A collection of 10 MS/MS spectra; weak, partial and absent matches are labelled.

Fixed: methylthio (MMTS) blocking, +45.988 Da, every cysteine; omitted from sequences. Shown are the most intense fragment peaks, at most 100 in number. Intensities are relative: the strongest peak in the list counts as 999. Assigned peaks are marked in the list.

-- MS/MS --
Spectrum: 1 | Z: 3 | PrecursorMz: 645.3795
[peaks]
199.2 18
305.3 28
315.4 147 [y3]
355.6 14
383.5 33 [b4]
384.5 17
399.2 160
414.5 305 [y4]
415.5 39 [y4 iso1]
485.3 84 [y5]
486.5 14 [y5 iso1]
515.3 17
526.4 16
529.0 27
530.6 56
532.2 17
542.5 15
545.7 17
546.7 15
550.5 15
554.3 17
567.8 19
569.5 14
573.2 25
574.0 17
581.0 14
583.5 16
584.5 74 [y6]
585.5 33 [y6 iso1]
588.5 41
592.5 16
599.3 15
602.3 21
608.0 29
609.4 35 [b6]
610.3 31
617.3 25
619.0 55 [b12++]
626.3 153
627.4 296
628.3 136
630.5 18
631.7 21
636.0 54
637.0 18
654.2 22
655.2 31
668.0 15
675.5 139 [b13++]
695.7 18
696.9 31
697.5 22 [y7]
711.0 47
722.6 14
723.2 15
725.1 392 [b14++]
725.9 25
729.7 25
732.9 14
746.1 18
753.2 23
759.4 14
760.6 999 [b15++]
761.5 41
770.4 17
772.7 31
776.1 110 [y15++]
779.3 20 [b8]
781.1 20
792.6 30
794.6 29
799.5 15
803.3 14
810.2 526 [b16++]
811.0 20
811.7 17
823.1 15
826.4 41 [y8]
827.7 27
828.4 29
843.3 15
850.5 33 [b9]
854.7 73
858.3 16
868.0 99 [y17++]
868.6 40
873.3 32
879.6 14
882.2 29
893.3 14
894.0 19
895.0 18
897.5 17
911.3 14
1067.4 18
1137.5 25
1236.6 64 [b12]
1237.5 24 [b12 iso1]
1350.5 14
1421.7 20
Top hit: VVALPELGAWAELVAVPAK picked at isotope +1, 99%
Modified residues: none
Theoretical neutral mass: 1932.1084 Da
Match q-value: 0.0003

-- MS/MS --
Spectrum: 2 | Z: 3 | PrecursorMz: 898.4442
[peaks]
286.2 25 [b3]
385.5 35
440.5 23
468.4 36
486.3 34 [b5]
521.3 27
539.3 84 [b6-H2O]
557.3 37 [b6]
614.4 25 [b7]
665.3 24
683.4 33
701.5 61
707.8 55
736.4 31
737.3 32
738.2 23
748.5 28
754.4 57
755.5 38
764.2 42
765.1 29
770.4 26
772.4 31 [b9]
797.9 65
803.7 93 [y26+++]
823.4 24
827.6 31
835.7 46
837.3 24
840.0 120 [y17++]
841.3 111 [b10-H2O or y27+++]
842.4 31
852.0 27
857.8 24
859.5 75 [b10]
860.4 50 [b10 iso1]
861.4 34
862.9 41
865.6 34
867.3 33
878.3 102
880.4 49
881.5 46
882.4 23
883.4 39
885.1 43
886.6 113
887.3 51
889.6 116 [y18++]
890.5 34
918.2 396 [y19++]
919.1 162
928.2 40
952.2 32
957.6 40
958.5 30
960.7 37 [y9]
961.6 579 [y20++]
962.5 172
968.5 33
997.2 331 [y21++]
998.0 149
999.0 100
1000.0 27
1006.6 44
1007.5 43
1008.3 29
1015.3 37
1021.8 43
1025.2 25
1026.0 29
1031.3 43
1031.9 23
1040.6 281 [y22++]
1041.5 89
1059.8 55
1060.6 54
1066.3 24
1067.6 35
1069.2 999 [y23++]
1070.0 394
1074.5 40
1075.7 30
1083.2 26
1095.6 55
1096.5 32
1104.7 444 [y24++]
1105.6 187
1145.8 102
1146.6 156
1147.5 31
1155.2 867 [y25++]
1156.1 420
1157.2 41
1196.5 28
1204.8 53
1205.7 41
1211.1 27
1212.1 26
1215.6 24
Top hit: N[Deamidated]GLVTAGSASGVCDGAGAVVLASEDAVKK, 95%
Modified residues: deamidation on N1
Theoretical neutral mass: 2692.3048 Da
Precursor error: +2.2 ppm
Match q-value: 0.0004

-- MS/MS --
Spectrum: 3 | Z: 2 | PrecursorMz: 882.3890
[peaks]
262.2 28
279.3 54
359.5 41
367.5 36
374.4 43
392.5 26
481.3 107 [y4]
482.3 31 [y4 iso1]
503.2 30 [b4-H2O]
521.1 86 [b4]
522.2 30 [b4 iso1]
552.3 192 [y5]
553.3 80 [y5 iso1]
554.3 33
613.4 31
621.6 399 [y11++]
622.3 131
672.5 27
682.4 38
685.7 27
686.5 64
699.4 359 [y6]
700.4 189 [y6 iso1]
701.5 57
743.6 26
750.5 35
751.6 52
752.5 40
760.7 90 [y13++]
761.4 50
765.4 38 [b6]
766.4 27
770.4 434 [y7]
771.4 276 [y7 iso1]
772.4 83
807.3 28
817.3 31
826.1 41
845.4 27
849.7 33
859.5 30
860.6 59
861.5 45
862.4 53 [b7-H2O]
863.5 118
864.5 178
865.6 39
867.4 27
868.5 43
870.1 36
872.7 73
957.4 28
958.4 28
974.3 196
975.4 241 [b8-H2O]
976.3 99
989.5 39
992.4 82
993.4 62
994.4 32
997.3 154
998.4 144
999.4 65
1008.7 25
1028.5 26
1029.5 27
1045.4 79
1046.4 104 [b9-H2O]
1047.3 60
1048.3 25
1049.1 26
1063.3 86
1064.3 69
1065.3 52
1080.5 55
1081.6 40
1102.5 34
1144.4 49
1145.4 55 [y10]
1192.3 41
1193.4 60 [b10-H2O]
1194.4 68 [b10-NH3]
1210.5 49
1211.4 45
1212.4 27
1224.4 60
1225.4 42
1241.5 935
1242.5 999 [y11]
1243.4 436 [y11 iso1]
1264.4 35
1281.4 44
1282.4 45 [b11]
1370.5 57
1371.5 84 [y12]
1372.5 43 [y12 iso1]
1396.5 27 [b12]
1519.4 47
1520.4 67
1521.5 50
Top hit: ELCEPFN[Deamidated]LAFANCAK picked at isotope +1, 75%; alternatively ELCEPFNLAFANCAK picked at isotope +2, 15%
The 1 Da shift has two readings: isotope or deamidation.

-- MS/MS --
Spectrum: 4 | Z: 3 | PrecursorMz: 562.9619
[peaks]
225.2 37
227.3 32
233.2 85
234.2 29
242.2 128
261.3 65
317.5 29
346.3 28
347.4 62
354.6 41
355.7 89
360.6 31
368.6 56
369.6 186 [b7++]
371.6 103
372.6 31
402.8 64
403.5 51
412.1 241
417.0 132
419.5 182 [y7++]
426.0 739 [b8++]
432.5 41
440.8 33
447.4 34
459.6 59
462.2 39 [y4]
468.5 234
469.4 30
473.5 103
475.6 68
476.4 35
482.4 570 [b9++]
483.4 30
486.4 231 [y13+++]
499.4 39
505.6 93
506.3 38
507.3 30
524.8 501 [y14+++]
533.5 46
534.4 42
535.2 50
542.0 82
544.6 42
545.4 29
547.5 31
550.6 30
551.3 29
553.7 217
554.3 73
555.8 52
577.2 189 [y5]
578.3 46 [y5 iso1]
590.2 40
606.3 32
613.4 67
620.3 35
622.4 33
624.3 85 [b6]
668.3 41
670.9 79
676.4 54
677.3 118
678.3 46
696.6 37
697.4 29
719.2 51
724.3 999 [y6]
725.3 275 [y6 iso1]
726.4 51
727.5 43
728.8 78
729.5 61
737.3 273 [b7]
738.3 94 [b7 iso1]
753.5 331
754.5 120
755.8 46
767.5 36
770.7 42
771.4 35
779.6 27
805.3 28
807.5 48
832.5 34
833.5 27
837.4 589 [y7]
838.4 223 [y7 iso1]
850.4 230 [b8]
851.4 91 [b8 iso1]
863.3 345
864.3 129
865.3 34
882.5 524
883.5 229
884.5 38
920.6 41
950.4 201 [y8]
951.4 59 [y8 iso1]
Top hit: DN[Deamidated]GKHALIIFDDLSK, 90%
Modified residues: deamidation on N2
Theoretical neutral mass: 1685.8625 Da
Precursor error: +0.8 ppm
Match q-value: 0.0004

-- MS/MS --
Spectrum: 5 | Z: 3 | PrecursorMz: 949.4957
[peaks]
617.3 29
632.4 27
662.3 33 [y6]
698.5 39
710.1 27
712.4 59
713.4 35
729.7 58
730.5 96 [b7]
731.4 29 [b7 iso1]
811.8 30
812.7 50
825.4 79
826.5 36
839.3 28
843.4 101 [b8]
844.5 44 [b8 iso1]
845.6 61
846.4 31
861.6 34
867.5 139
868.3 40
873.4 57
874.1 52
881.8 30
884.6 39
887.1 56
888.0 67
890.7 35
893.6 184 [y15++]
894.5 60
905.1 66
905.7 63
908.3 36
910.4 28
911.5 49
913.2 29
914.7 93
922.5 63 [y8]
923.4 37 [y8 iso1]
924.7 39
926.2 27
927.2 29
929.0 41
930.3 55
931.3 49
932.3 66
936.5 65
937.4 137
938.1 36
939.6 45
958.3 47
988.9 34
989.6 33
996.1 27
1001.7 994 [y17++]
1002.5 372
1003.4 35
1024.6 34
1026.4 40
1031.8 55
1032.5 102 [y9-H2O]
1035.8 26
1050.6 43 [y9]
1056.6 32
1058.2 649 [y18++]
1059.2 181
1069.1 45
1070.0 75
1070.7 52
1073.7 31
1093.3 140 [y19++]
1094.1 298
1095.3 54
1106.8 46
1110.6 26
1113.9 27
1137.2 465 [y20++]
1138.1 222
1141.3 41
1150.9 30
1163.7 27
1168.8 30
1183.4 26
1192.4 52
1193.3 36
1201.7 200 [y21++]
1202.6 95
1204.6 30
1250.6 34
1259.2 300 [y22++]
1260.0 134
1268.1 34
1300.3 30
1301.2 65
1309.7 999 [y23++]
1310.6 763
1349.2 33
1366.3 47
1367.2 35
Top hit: ILTDESAISEYNIDETKFIVVMVSK picked at isotope +2, 99%
Modified residues: none
Theoretical neutral mass: 2843.4514 Da
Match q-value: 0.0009

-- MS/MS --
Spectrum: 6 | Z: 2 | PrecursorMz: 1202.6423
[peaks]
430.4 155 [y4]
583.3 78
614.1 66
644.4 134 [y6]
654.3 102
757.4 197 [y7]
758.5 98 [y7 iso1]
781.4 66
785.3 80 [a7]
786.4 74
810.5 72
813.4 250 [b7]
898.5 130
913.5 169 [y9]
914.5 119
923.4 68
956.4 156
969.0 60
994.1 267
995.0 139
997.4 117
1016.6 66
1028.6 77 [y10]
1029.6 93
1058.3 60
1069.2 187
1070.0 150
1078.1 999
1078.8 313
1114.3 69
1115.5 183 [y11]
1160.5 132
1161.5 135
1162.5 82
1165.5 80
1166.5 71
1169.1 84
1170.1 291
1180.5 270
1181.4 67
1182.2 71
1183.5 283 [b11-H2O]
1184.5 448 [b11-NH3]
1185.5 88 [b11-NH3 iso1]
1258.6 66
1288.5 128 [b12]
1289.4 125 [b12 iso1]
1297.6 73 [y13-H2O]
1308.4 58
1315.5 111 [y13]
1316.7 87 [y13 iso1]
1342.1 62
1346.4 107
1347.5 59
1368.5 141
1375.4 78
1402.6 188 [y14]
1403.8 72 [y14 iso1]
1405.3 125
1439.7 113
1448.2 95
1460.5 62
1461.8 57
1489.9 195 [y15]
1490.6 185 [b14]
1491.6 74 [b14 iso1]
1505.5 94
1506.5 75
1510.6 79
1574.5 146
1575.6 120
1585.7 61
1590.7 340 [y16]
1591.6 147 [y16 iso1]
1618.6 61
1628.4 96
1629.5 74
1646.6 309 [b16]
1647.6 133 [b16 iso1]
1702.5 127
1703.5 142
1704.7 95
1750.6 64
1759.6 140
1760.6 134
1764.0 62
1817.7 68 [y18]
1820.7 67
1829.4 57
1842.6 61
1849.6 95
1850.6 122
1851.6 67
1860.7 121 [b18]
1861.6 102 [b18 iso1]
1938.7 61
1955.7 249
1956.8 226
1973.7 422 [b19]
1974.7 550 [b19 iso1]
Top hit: DVEIENITSSLSSDGVLTISVPK picked at isotope +1, 90%
Modified residues: none
Theoretical neutral mass: 2402.2428 Da
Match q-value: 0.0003

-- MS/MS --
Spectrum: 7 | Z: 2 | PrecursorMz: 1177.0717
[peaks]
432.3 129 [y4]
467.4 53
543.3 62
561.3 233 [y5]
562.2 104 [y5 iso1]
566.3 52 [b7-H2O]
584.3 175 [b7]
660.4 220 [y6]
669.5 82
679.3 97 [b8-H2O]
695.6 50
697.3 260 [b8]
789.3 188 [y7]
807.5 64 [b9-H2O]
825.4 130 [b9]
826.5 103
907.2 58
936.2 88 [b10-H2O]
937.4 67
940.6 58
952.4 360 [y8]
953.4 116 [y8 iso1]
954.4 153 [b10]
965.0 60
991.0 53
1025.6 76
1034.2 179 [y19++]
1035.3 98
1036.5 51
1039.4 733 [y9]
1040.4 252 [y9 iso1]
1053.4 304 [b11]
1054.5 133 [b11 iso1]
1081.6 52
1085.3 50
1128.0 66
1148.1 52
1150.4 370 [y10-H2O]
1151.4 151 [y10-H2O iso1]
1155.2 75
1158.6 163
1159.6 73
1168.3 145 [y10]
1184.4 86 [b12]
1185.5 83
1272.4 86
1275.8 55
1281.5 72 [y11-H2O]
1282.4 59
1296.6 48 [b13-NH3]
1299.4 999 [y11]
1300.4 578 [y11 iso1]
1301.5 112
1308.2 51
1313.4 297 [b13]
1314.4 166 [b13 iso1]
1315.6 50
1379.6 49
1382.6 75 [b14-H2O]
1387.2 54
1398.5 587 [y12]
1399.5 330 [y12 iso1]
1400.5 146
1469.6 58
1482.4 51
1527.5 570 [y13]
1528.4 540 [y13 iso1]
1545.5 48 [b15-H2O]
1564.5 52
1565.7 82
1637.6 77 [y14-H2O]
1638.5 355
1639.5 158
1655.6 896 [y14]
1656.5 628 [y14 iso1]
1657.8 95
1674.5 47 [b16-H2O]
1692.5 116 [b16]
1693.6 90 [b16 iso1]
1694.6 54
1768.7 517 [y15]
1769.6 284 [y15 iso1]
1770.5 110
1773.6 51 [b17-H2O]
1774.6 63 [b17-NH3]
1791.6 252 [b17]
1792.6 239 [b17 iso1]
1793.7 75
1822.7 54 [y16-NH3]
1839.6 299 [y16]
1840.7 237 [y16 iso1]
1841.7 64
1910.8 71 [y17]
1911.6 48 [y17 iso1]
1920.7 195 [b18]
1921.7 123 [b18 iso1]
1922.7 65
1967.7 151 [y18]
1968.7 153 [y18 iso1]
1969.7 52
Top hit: LGDVGAAIQEVMESYEVEIDGK picked at isotope +1, 99%
Modified residues: none
Theoretical neutral mass: 2351.1203 Da
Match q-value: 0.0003

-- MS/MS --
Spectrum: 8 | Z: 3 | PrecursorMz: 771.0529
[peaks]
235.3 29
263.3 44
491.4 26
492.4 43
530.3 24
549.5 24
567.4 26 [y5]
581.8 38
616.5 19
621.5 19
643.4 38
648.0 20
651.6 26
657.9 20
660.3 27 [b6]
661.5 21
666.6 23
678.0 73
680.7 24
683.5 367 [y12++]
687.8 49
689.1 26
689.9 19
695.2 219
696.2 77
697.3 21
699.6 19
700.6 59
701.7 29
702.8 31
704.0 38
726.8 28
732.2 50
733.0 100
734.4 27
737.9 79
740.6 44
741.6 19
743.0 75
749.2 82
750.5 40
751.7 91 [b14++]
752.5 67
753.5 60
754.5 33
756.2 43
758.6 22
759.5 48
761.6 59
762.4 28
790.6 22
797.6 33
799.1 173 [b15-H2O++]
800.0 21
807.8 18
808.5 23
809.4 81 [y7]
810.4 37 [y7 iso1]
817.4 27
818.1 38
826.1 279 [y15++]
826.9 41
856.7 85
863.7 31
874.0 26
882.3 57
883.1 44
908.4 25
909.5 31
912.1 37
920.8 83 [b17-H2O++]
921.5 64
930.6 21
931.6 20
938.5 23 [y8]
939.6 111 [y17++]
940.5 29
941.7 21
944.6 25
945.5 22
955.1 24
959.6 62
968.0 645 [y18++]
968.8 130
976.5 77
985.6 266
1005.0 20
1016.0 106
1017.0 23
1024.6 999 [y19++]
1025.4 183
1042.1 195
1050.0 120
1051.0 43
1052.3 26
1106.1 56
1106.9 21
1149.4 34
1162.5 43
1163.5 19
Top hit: VYIGNLGNNANKNELEDAFSK picked at isotope +1, 99%
Modified residues: none
Theoretical neutral mass: 2309.1288 Da
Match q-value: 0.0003

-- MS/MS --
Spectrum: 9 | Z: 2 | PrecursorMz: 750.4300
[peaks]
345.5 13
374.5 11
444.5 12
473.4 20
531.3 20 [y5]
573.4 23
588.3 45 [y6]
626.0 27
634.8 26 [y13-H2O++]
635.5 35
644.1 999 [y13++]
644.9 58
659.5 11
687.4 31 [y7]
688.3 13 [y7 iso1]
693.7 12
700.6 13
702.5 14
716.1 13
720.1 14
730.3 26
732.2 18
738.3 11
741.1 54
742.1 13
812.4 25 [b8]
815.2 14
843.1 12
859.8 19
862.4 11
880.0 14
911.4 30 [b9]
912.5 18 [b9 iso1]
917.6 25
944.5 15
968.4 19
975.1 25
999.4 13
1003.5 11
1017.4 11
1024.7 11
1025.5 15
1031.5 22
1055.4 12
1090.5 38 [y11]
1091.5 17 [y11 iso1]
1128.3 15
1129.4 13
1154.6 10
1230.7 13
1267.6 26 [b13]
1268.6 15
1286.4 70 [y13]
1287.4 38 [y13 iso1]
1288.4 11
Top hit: VIPVSSTQVGSVIGR picked at isotope +1, 99%
Modified residues: none
Theoretical neutral mass: 1497.8515 Da
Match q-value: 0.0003

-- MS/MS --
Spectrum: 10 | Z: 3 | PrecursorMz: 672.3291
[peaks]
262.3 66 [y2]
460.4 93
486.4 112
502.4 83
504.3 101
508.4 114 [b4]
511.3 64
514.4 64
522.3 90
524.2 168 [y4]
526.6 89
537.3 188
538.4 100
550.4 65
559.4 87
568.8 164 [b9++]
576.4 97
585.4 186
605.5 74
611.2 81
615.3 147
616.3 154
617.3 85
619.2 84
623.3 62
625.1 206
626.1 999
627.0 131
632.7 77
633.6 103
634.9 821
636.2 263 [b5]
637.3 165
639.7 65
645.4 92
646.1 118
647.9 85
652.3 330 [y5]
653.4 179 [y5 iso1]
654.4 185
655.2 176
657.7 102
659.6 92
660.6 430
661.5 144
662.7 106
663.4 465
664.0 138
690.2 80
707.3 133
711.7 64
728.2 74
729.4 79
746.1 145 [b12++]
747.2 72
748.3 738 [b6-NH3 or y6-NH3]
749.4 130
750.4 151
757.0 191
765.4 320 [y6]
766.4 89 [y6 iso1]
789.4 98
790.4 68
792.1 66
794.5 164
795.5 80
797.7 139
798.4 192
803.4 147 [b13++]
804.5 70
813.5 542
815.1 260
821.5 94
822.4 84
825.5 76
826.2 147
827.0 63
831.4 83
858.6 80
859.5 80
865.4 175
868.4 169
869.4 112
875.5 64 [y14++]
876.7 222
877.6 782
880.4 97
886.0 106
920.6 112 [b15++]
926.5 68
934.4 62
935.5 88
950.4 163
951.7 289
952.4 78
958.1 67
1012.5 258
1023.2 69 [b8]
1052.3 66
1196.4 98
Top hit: YTKDQEEELLLQDFSR picked at isotope +1, 50%; alternatively YTKDQEEELLLQ[Deamidated]DFSR, 45%
The 1 Da shift has two readings: isotope or deamidation.

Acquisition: The sample is from Bemisia tabaci. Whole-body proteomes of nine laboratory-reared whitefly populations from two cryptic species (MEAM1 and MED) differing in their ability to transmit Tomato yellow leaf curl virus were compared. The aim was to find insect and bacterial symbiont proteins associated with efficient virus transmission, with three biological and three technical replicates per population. Experimental condition: material: whole adult insects; medium: cotton seedlings. Peptides were produced with trypsin as the protease. The mass spectrometer used for acquisition was LTQ Orbitrap Velos. Expect fragment mass errors of up to 0.5 m/z.